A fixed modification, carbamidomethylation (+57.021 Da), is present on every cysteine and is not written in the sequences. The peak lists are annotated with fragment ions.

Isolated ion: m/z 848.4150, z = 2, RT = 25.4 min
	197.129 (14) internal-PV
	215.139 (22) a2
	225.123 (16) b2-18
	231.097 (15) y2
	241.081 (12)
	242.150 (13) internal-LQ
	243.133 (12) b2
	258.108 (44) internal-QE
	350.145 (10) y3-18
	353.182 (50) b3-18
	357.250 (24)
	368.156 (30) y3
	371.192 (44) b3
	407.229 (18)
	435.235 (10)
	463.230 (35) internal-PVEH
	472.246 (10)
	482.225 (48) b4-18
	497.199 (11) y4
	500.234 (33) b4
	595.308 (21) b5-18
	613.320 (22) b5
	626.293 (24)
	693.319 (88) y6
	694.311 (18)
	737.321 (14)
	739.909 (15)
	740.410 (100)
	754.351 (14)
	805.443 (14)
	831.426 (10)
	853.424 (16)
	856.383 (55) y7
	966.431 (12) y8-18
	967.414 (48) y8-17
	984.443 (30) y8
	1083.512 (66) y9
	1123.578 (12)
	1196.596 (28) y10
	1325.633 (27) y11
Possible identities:
1. ELQELVQYPVEHPD (prob. 0.99)
Monoisotopic mass: 1694.8152 Da; Mass error: +0.2 ppm; From protein: Transitional endoplasmic reticulum ATPase (VCP, P55072); Residues: 488-501; Species: Homo sapiens; Order taken from the database: E1-L2, P9-V10, P13-D14

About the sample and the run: Material from Homo sapiens was analysed. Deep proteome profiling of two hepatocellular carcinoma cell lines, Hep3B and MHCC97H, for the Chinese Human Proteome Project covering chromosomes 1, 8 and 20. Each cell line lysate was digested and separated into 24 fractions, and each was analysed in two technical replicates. The sample: run type: fraction series; strain: MHCC97H; material: cells; health: hepatocellular carcinoma; method: Q Exactive, data-dependent LC-MS/MS; fraction: fraction 23. Fragmentation by HCD.